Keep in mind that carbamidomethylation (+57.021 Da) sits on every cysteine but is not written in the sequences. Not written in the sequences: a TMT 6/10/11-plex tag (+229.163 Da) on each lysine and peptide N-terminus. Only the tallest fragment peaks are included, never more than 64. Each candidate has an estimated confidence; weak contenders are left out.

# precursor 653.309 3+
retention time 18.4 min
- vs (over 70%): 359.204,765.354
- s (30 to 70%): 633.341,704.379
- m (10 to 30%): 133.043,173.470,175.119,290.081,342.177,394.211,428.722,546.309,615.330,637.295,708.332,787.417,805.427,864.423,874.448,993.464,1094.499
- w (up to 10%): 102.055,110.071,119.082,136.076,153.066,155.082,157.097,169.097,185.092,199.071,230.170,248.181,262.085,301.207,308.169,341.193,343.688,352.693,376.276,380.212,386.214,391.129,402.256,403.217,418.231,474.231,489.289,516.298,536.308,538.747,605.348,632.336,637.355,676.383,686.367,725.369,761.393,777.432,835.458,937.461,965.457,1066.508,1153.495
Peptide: ATSGSATCEVGAYDPSR
Chance of being right: 99%
PTMs: only the fixed ones
Cleavages seen: 15 of 16
Taxon: Chaetomium thermophilum
Measured neutral mass: 1956.905 Da
Order not fixed by the main ion series: P15-S16
Ion assignments:
102.055 immonium E
133.043 immonium C(cam)
136.076 immonium Y
157.097 int. VG
175.119 y1
185.092 int. PS
230.170 tag ion
262.085 int. TC
290.081 int. CE
301.207 b1
341.193 y3-H2O
342.177 y3-NH3
359.204 y3
391.129 int. TCE
402.256 b2
474.231 y4
489.289 b3
546.309 b4
605.348 a5
615.330 b5-H2O
633.341 b5
637.295 y5
676.383 a6
686.367 b6-H2O
704.379 b6
708.332 y6
765.354 y7
777.432 a7
787.417 b7-H2O
805.427 b7
864.423 y8
937.461 a8
965.457 b8
993.464 y9
1066.508 a9
1094.499 b9
1153.495 y10

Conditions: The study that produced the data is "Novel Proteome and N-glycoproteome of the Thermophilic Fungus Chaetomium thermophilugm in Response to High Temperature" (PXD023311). Species: Thermochaetoides thermophila. Sample details: strain: CGMCC 3.17990; material: mycelium; medium: CCM medium; time: 3 days growth; temperature: 30, 50 and 55 °C mixed in one TMT set; fraction: 3. Enzyme used for proteolysis: trypsin. Instrument used: Q Exactive Plus. Fragmentation used: HCD.